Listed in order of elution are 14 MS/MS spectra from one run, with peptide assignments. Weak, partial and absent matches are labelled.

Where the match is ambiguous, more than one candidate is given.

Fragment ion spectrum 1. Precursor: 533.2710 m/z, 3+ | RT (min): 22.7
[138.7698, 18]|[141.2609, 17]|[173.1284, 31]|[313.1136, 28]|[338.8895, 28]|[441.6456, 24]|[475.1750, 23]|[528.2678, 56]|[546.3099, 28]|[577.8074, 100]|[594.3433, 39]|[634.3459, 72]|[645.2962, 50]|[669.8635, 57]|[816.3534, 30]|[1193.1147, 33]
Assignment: DGSALVM[+15.9949]EGKPQPPR, 90%
PTMs: oxidation on M7 | Theoretical neutral mass: 1596.7930 Da | Precursor error: -1.1 ppm | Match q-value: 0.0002
Peaks accounted for:
313.1136	b4-H2O
528.2678	y9^2
577.8074	y10^2
594.3433	y5
634.3459	y11^2
669.8635	y12^2

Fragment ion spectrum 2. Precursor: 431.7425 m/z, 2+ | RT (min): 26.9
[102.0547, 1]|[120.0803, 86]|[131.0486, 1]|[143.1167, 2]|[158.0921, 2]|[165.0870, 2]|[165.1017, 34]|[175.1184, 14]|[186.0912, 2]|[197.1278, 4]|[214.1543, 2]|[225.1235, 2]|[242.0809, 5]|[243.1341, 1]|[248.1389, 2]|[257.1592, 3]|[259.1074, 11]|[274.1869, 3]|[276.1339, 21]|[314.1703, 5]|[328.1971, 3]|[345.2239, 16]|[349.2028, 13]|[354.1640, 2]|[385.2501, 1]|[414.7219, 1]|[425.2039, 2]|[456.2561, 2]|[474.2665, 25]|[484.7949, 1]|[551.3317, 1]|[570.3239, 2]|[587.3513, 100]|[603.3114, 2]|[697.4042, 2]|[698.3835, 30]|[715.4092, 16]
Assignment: FQLEAVR, 99%
PTMs: none | Theoretical neutral mass: 861.4709 Da | Precursor error: -0.5 ppm | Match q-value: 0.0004
Peaks accounted for:
102.0547	imm E
120.0803	imm F
158.0921	y1-NH3
175.1184	y1
225.1235	int LE-H2O
243.1341	int LE
248.1389	a2
257.1592	y2-NH3
259.1074	b2-NH3
274.1869	y2
276.1339	b2
314.1703	int LEA
328.1971	y3-NH3
345.2239	y3
349.2028	y6-H2O^2
456.2561	y4-H2O
474.2665	y4
570.3239	y5-NH3
587.3513	y5
697.4042	y6-H2O
698.3835	y6-NH3
715.4092	y6

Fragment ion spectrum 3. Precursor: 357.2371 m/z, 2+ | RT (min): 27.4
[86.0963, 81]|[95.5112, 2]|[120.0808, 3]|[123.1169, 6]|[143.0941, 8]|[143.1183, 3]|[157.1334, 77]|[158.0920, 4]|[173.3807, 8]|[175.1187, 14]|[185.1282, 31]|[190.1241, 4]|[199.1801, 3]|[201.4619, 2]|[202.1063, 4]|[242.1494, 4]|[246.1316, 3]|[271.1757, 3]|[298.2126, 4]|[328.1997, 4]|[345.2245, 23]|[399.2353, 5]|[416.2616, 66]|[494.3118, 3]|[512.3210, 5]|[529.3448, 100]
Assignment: ALLAGLR, 95%
PTMs: none | Theoretical neutral mass: 712.4596 Da | Precursor error: +0.1 ppm | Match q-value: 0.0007
Peaks accounted for:
86.0963	imm L/I
157.1334	a2
158.0920	y1-NH3
175.1187	y1
185.1282	b2
242.1494	int LAG
271.1757	y2-NH3
298.2126	b3
328.1997	y3-NH3
345.2245	y3
399.2353	y4-NH3
416.2616	y4
512.3210	y5-NH3
529.3448	y5

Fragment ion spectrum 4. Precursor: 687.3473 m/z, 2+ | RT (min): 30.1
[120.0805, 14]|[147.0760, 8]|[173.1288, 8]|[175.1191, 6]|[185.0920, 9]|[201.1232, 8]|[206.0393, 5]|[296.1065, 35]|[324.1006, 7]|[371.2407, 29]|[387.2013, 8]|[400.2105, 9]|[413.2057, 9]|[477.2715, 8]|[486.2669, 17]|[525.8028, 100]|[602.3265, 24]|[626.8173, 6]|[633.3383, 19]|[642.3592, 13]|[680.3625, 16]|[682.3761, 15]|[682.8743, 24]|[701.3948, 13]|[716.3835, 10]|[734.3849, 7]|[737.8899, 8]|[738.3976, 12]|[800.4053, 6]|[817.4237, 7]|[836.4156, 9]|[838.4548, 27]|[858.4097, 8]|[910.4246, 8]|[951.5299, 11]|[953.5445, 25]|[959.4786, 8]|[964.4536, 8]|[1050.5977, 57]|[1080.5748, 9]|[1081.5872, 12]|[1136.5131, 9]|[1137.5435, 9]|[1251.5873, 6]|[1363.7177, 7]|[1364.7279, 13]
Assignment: C[+57.0215]YPPTLVGDPVR, 99%
PTMs: carbamidomethylation on C1 | Theoretical neutral mass: 1372.6809 Da | Precursor error: -0.6 ppm | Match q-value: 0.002
Peaks accounted for:
175.1191	y1
296.1065	a2
324.1006	b2
371.2407	y3
477.2715	y9^2
486.2669	y4
525.8028	y10^2
642.3592	y6
953.5445	y9
1050.5977	y10
Probable co-eluting peptide: RTEVFTTADDNQPSVEIHVLQGER, 4+, precursor 686.09. Ions: b3 387.2013, y5 602.3265, b5 633.3383, y6 701.3948, b6 734.3849, y7 838.4548, y9 1080.5748

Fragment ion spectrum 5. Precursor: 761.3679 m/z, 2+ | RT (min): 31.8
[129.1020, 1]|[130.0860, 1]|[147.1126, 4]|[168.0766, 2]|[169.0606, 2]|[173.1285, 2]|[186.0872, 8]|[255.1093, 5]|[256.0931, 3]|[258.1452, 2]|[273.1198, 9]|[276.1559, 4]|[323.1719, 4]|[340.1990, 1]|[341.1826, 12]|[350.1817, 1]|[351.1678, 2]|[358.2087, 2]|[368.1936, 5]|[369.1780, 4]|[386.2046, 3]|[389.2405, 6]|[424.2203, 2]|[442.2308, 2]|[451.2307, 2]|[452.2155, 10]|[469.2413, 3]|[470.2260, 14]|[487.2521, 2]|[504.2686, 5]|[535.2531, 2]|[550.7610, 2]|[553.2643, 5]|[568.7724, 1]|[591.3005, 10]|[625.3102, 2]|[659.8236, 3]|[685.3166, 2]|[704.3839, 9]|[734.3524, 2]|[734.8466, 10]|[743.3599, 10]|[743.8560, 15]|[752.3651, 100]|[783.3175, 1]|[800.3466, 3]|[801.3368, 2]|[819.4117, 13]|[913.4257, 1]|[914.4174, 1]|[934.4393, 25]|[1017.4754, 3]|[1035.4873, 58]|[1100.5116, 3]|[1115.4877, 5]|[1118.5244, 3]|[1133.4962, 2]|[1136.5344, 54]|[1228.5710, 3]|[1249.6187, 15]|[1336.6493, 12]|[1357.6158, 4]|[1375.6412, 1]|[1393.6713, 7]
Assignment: QGSLTTDDLSDLEK, 99%
PTMs: none | Theoretical neutral mass: 1520.7206 Da | Precursor error: +0.4 ppm | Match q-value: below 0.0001
Peaks accounted for:
129.1020	y1-H2O
130.0860	y1-NH3
147.1126	y1
168.0766	b2-H2O
169.0606	b2-NH3
186.0872	b2
255.1093	b3-H2O
256.0931	b3-NH3
258.1452	y2-H2O
273.1198	b3
276.1559	y2
358.2087	a4
368.1936	b4-H2O
369.1780	b4-NH3
386.2046	b4
389.2405	y3
469.2413	b5-H2O
470.2260	b5-NH3
487.2521	b5
504.2686	y4
568.7724	y10^2
591.3005	y5
625.3102	y11^2
659.8236	y12-H2O^2
685.3166	b7-H2O
704.3839	y6
752.3651	precursor-H2O^2
800.3466	b8-H2O
819.4117	y7
913.4257	b9-H2O
914.4174	b9-NH3
934.4393	y8
1017.4754	y9-H2O
1035.4873	y9
1115.4877	b11-H2O
1118.5244	y10-H2O
1133.4962	b11
1136.5344	y10
1228.5710	b12-H2O
1249.6187	y11
1336.6493	y12
1357.6158	b13-H2O
1393.6713	y13

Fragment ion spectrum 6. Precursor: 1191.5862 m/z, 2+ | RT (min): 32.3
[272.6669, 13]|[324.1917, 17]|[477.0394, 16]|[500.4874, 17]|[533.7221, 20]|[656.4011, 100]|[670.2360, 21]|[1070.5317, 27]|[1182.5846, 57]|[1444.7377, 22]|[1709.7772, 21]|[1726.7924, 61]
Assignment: ELVVDGHTSGDTTGLEDPEVLAK, 60%; alternatively none of these, 40%
Peaks accounted for:
324.1917	b3-H2O
656.4011	y6
1070.5317	y21^2
1182.5846	precursor-H2O^2
1444.7377	y14
1726.7924	b17

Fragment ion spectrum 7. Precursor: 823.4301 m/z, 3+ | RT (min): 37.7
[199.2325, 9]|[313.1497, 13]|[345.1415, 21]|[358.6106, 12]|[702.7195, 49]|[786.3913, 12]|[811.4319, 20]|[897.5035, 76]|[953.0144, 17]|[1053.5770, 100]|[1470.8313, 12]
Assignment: SSSTPSQPIIQSVVASIHGQPYGK, 60%; alternatively none of these, 40%
Peaks accounted for:
313.1497	int PSQ
345.1415	b4-H2O
786.3913	y7
897.5035	y17^2
953.0144	y18-NH3^2
1053.5770	y20^2

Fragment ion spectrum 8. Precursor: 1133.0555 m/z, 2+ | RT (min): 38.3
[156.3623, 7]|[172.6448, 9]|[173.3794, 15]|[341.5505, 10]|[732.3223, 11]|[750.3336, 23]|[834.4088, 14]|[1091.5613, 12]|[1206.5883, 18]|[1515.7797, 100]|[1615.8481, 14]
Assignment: TGESFEVPIVDGTVSAQQWSK, 60%; alternatively none of these, 40%
Peaks accounted for:
732.3223	b7-H2O
750.3336	b7
834.4088	y7
1091.5613	y10
1206.5883	y11
1515.7797	y14

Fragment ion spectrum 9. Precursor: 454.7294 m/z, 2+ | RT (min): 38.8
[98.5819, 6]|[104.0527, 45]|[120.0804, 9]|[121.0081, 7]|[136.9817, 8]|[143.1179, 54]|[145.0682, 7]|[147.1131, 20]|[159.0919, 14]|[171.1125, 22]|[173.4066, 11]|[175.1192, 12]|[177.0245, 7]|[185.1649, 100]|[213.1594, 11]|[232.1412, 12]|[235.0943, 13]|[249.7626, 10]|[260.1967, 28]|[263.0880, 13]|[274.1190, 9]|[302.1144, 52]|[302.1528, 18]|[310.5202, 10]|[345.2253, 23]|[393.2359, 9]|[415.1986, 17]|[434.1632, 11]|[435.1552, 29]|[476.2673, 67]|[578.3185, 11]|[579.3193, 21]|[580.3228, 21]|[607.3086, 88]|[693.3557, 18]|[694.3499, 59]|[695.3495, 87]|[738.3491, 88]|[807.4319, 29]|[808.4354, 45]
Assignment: GLMMMIGR, 99%
PTMs: none | Theoretical neutral mass: 907.4442 Da | Precursor error: +0.1 ppm | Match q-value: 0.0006
Peaks accounted for:
104.0527	imm M
143.1179	a2
171.1125	b2
175.1192	y1
232.1412	y2
302.1528	b3
345.2253	y3
476.2673	y4
607.3086	y5
738.3491	y6

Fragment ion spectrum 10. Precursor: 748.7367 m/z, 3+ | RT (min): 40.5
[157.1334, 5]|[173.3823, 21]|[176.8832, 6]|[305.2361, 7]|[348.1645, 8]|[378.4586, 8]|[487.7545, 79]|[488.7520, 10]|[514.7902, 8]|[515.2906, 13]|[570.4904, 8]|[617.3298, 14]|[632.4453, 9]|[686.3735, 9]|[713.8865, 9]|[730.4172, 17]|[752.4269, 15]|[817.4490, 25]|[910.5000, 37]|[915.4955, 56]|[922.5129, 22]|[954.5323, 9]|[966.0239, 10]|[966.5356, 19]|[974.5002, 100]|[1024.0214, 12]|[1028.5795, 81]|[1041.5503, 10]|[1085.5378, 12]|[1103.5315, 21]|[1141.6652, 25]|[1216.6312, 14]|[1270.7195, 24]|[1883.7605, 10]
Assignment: IIHSSTLYLIEPM[+15.9949]IELAER, 90%
PTMs: oxidation on M13 | Theoretical neutral mass: 2243.1872 Da | Precursor error: +0.5 ppm | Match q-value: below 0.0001
Peaks accounted for:
487.7545	y8^2
514.7902	b9^2
617.3298	y5
730.4172	y6
752.4269	b7
910.5000	y8-CH4SO
915.4955	b8
974.5002	y8
1028.5795	b9
1085.5378	y9-H2O
1103.5315	y9
1141.6652	b10
1216.6312	y10
1270.7195	b11

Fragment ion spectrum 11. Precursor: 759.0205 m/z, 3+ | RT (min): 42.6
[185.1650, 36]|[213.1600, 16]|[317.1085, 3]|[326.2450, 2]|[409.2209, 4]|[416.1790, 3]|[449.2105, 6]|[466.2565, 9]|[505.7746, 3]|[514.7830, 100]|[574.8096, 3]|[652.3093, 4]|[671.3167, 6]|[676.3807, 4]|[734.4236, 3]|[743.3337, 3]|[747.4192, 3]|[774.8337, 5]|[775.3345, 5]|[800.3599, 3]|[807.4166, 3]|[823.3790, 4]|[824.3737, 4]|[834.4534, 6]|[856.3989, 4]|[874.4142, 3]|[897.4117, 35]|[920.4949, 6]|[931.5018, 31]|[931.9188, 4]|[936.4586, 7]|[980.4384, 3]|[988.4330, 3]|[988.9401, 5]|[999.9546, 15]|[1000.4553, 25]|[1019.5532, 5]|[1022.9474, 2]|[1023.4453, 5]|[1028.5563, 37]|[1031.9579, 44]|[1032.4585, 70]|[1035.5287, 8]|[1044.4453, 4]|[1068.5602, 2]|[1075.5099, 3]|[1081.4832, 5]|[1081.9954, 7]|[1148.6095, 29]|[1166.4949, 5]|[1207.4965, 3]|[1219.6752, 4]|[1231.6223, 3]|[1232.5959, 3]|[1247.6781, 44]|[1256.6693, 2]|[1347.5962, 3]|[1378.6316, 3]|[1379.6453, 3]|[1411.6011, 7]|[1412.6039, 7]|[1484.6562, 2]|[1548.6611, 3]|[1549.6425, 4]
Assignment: LVSNDVVHGFYM[+15.9949]PEFDFSR, 99%
PTMs: oxidation on M12 | Theoretical neutral mass: 2274.0416 Da | Precursor error: -0.8 ppm | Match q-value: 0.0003
Peaks accounted for:
185.1650	a2
213.1600	b2
317.1085	int SND
409.2209	y3
416.1790	int VSND
449.2105	y7^2
671.3167	y5
774.8337	y12^2
775.3345	y12^2 M+1
800.3599	y6
824.3737	y13^2
897.4117	y7
988.4330	y16^2
988.9401	y16^2 M+1
999.9546	y17-CH4SO^2
1000.4553	y17-CH4SO^2 M+1
1022.9474	y17-H2O^2
1023.4453	y17-NH3^2
1031.9579	y17^2
1032.4585	y17^2 M+1
1044.4453	y8
1068.5602	b10
1081.4832	y18^2
1207.4965	y9
1231.6223	b11
1347.5962	y11-CH4SO
1378.6316	b12
1379.6453	b12 M+1
1411.6011	y11
1412.6039	y11 M+1
1484.6562	y12-CH4SO
1548.6611	y12
Probable co-eluting peptide: IVLVDGHWVEVPPSASMLAVR, 3+, precursor 759.08. Ions: b3 326.2450, y6 676.3807, b7 734.4236, y7 747.4192, y8 834.4534, b8 920.4949, y9 931.5018, y10 1028.5563, b10 1148.6095, b11 1247.6781, y12 1256.6693

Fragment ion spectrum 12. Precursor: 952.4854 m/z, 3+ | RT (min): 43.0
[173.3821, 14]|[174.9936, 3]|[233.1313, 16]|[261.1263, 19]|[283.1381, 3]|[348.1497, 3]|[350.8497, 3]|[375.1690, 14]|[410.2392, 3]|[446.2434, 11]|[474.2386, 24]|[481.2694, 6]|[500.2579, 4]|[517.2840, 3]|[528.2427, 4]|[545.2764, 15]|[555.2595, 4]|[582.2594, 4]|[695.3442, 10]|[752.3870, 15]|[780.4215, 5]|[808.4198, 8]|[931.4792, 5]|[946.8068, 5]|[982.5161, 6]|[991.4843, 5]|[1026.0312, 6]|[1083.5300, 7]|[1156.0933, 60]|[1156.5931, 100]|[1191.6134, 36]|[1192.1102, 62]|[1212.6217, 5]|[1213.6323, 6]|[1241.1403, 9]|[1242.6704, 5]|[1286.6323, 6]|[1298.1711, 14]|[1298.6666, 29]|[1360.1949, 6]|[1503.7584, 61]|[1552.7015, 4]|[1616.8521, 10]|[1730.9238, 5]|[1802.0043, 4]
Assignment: M[+15.9949]LNVAPYSYALLPGHGTFLDNYALAK, 90%
PTMs: oxidation on M1 | Theoretical neutral mass: 2854.4364 Da | Precursor error: -0.7 ppm | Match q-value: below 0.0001
Peaks accounted for:
233.1313	a2
261.1263	b2
375.1690	b3
410.2392	b4-CH4SO
446.2434	a4
474.2386	b4
517.2840	a5
528.2427	b5-NH3
545.2764	b5
582.2594	int PYSYA
695.3442	y13-NH3^2
752.3870	y14^2
946.8068	precursor-NH3^3
982.5161	y18^2
991.4843	b9-CH4SO
1026.0312	y19^2
1156.0933	y21^2
1156.5931	y21^2 M+1
1191.6134	y22^2
1192.1102	y22^2 M+1
1212.6217	y11
1213.6323	y11 M+1
1241.1403	y23^2
1298.1711	y24^2
1298.6666	y24^2 M+1
1503.7584	y14
1616.8521	y15

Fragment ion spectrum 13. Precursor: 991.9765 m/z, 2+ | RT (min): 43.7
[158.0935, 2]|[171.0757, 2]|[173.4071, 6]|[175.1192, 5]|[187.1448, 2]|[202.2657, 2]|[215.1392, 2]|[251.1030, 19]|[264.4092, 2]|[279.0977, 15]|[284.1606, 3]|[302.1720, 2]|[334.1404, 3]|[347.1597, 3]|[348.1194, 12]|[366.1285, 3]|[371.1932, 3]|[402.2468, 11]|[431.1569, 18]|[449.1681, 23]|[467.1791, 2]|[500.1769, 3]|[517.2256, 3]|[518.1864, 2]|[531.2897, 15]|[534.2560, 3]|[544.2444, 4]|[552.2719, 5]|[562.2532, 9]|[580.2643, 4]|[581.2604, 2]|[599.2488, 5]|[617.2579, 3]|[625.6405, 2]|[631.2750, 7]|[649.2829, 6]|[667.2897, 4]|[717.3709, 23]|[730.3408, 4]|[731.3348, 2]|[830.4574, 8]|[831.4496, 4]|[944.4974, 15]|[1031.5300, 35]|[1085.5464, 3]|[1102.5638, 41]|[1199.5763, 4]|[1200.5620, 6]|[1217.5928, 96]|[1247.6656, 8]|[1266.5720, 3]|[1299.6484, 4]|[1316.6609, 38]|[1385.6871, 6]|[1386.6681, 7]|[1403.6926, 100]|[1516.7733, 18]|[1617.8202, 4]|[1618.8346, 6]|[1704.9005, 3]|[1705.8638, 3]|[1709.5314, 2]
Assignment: DYSTLSVDASNLWENIR, 99%
PTMs: none | Theoretical neutral mass: 1981.9381 Da | Precursor error: +0.2 ppm | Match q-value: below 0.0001
Peaks accounted for:
158.0935	y1-NH3
175.1192	y1
187.1448	int TL-CO
215.1392	int TL
251.1030	a2
279.0977	b2
284.1606	int STL-H2O
302.1720	int STL
348.1194	b3-H2O
366.1285	b3
402.2468	y3
449.1681	b4-H2O
467.1791	b4
531.2897	y4
562.2532	b5-H2O
580.2643	b5
649.2829	b6-H2O
667.2897	b6
717.3709	y5
830.4574	y6
944.4974	y7
1031.5300	y8
1085.5464	y9-NH3
1102.5638	y9
1199.5763	y10-H2O
1200.5620	y10-NH3
1217.5928	y10
1299.6484	y11-NH3
1316.6609	y11
1385.6871	y12-H2O
1386.6681	y12-NH3
1403.6926	y12
1516.7733	y13
1617.8202	y14
1618.8346	y14 M+1

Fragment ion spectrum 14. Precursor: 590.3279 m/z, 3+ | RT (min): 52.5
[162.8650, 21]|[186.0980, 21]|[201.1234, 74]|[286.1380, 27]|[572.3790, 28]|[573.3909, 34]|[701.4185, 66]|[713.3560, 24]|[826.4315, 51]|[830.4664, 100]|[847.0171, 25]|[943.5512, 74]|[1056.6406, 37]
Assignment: DLGIGEQLLEEAIAVAK, 90%
PTMs: none | Theoretical neutral mass: 1767.9618 Da | Precursor error: +0.0 ppm | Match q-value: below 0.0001
Peaks accounted for:
201.1234	a2
286.1380	b3
572.3790	y6
701.4185	y7
713.3560	b7
826.4315	b8
830.4664	y8
943.5512	y9
1056.6406	y10

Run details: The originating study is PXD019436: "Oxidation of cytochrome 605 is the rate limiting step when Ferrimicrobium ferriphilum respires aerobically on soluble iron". organism=Ferrimicrobium acidiphilum DSM 19497. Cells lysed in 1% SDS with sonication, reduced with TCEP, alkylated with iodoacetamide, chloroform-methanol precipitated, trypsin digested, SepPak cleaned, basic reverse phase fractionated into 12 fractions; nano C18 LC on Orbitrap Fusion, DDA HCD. The sample: strain: DSM 19497; material: cells. Enzyme: trypsin. Acquired on Orbitrap Fusion with HCD.